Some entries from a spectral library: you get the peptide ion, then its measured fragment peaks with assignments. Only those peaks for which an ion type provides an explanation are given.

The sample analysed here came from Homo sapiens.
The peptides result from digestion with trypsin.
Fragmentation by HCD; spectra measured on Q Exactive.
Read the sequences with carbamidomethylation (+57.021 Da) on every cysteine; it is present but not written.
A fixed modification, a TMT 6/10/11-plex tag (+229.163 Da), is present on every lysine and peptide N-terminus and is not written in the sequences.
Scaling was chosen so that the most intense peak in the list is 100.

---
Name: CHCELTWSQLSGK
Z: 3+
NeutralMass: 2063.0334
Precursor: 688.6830
peakList:
  133.043: 6.2  # Imm-C(cam)
  159.092: 30.9  # Imm-W
  197.128: 5.9  # LT-H2O internal
  215.139: 4.6  # LT internal
  216.098: 8.6  # SQ internal
  230.170: 93.5  # tag ion
  260.139: 5.1  # TW-CO internal
  264.133: 7.1  # b2^2
  288.135: 5.0  # TW internal
  290.080: 5.7  # CE internal
  344.148: 23.8  # b3^2
  362.206: 2.1  # a1
  376.275: 41.4  # y1
  390.201: 13.7  # b1
  408.670: 82.2  # b4^2
  433.297: 46.9  # y2
  465.212: 37.5  # b5^2
  499.267: 8.3  # a2
  506.730: 52.7  # b6-H2O^2
  515.737: 16.6  # b6^2
  520.329: 100.0  # y3
  527.259: 33.6  # b2
  615.404: 2.1  # y4-H2O
  633.413: 46.7  # y4
  643.288: 5.6  # b8-H2O^2
  659.294: 4.9  # a3
  743.459: 2.2  # y5-H2O
  744.444: 10.8  # y5-NH3
  761.472: 14.5  # y5
  788.339: 11.0  # a4
  816.332: 34.1  # b4
  831.484: 2.1  # y6-NH3
  848.505: 26.0  # y6
  901.419: 8.4  # a5
  929.417: 21.6  # b5
  1012.454: 21.2  # b6-H2O
  1030.462: 13.3  # b6
  1034.584: 20.6  # y7
P(correct): 99%

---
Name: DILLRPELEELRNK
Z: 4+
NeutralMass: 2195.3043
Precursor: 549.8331
peakList:
  199.108: 8.6  # PE-CO internal
  199.181: 4.9  # IL-CO internal
  215.139: 4.8  # EL-CO internal
  227.103: 14.4  # PE internal
  227.175: 5.0  # IL internal
  230.170: 81.7  # tag ion
  243.134: 3.4  # EL internal
  315.200: 7.3  # y3-NH3^2
  340.187: 4.2  # PEL internal
  345.197: 47.2  # b1
  371.743: 3.2  # y4-NH3^2
  372.177: 3.1  # ELE internal
  376.276: 29.2  # y1
  380.256: 100.0  # y4^2
  420.779: 23.5  # b5^2
  430.287: 14.9  # a2
  444.777: 17.5  # y5^2
  458.282: 49.4  # b2
  469.229: 3.8  # PELE internal
  473.293: 6.5  # y2-NH3
  490.319: 39.2  # y2
  509.299: 5.0  # y6^2
  533.827: 28.8  # b7^2
  543.372: 5.4  # a3
  565.840: 19.7  # y7^2
  569.671: 5.1  # b12^3
  570.007: 7.5  # b12^3+i
  571.366: 60.9  # b3
  580.351: 3.1  # y12^3
  590.369: 14.0  # b8^2
  598.273: 2.8  # PELEE internal
  618.046: 17.8  # y13^3
  629.394: 14.9  # y3-NH3
  654.891: 33.7  # b9^2
  670.373: 3.4  # y9-NH3^2
  678.888: 52.1  # y9^2
  684.451: 15.9  # b4
  710.407: 2.1  # b10-H2O^2
  719.411: 41.9  # b10^2
  742.478: 3.8  # y4-NH3
  747.933: 3.4  # y10-H2O^2
  748.432: 6.5  # y10-NH3^2
  775.956: 8.7  # b11^2
  804.966: 5.1  # y11-NH3^2
  823.525: 14.0  # b5-NH3
P(correct): 99%

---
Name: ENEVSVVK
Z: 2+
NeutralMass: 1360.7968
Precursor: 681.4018
peakList:
  230.170: 100.0  # tag ion
  331.218: 12.6  # a1
  359.214: 15.4  # b1
  376.276: 43.1  # y1
  445.260: 12.5  # a2
  473.255: 3.9  # b2
  475.344: 17.1  # y2
  574.306: 10.3  # a3
  574.412: 6.9  # y3
  602.298: 29.6  # b3
  661.444: 20.7  # y4
  672.403: 5.6  # precursor-H2O^2
  672.895: 6.9  # precursor-NH3^2
  701.368: 19.1  # b4
  760.515: 9.0  # y5
  770.391: 3.2  # b5-H2O
  788.398: 22.5  # b5
  859.471: 3.6  # a6
  869.460: 9.3  # b6-H2O
  887.469: 17.4  # b6
  986.537: 10.8  # b7
  1003.600: 9.1  # y7
P(correct): 90%

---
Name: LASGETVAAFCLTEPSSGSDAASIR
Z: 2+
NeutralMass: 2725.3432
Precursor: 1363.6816
peakList:
  158.092: 1.7  # y1-NH3
  173.128: 2.0  # TV-CO internal
  175.119: 25.6  # y1
  201.124: 2.7  # TV internal
  230.113: 1.5  # AAS internal
  230.170: 78.0  # tag ion
  271.177: 4.9  # y2-NH3
  288.203: 5.2  # y2
  315.259: 33.8  # a1
  343.254: 51.3  # b1
  358.208: 5.0  # y3-NH3
  375.235: 7.6  # y3
  379.143: 1.5  # AFC internal
  386.296: 7.4  # a2
  414.291: 45.5  # b2
  446.272: 6.6  # y4
  473.329: 2.7  # a3
  483.318: 1.8  # b3-H2O
  499.298: 2.4  # y5-H2O
  501.323: 23.9  # b3
  517.309: 100.0  # y5
  531.205: 5.6  # PSSGSD internal
  558.345: 11.9  # b4
  632.335: 9.2  # y6
  659.392: 23.1  # a5
  687.388: 50.6  # b5
  719.372: 1.9  # y7
  760.441: 14.7  # a6
  770.425: 12.0  # b6-H2O
  776.388: 9.9  # y8
  788.436: 55.3  # b6
  859.507: 14.4  # a7
  863.422: 7.5  # y9
  869.492: 10.4  # b7-H2O
  887.503: 52.2  # b7
  930.545: 2.4  # a8
  940.522: 2.5  # b8-H2O
  950.455: 2.0  # y10
  958.541: 56.2  # b8
  1029.491: 6.3  # y11-H2O
  1029.582: 33.3  # b9
  1047.506: 95.7  # y11
  1158.539: 2.1  # y12-H2O
  1176.542: 8.5  # y12
  1277.593: 20.9  # y13
  1308.680: 2.7  # a11
  1336.677: 9.9  # b11
  1354.671: 8.1  # precursor-H2O^2
  1390.678: 13.6  # y14
  1449.757: 6.3  # b12
  1550.696: 14.0  # y15
  1651.855: 2.3  # a14
  1679.854: 10.9  # b14
  1697.776: 21.7  # y16
  1750.809: 2.1  # y17-H2O
  1768.811: 24.5  # y17
  1822.837: 2.4  # y18-NH3
  1839.846: 24.3  # y18
  1938.912: 5.3  # y19
  1939.919: 7.6  # y19+i
  2039.958: 10.8  # y20
  2313.042: 7.4  # y23
  2384.086: 6.2  # y24
  2385.105: 11.6  # y24+i
P(correct): 99%

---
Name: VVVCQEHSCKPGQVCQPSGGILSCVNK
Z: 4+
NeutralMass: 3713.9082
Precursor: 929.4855
peakList:
  133.043: 7.6  # Imm-C(cam)
  230.170: 79.3  # tag ion
  248.070: 9.5  # SC internal
  283.140: 9.6  # PGQ internal
  289.096: 9.8  # CQ internal
  299.135: 18.1  # PSGG internal
  301.244: 12.2  # a1
  315.167: 5.0  # SGGI internal
  329.239: 24.5  # b1
  376.276: 33.9  # y1
  382.209: 5.5  # PGQV internal
  412.219: 9.1  # PSGGI internal
  428.307: 26.3  # b2
  473.292: 8.4  # y2-NH3
  490.319: 100.0  # y2
  527.376: 30.2  # b3
  541.287: 21.8  # b7^2
  562.635: 14.5  # b10^3
  584.803: 9.0  # b8^2
  589.387: 46.7  # y3
  605.328: 6.4  # SCK internal
  613.994: 5.0  # b12^3
  656.679: 31.5  # b13^3
  670.297: 7.3  # PGQVCQ internal
  680.877: 6.4  # y11^2
  687.408: 14.8  # b4
  689.700: 15.4  # b14^3
  690.037: 22.3  # b14^3+i
  732.391: 4.8  # y4-NH3
  743.046: 18.5  # b15^3
  749.422: 43.4  # y4
  785.730: 38.3  # b16^3
  815.467: 14.2  # b5
  819.430: 7.5  # y5-NH3
  836.451: 94.8  # y5
  843.447: 38.5  # b10^2
  847.427: 4.7  # y26^4
  885.107: 21.0  # b20^3
  916.515: 8.3  # a6
  920.477: 6.0  # b12^2
  944.509: 34.8  # b6
  949.534: 57.0  # y6
  984.515: 21.8  # b13^2
  1034.050: 16.1  # b14^2
  1062.623: 4.4  # y7
  1081.569: 8.5  # b7
  1114.064: 6.4  # b15^2
  1114.564: 10.6  # b15^2+i
  1119.640: 10.9  # y8
  1169.588: 7.4  # b16-NH3^2
  1176.664: 13.2  # y9
  1178.091: 30.5  # b16^2
  1263.696: 10.0  # y10
  1327.157: 7.4  # b20^2
  1360.745: 34.6  # y11
  1471.779: 5.1  # y12-NH3
P(correct): 99%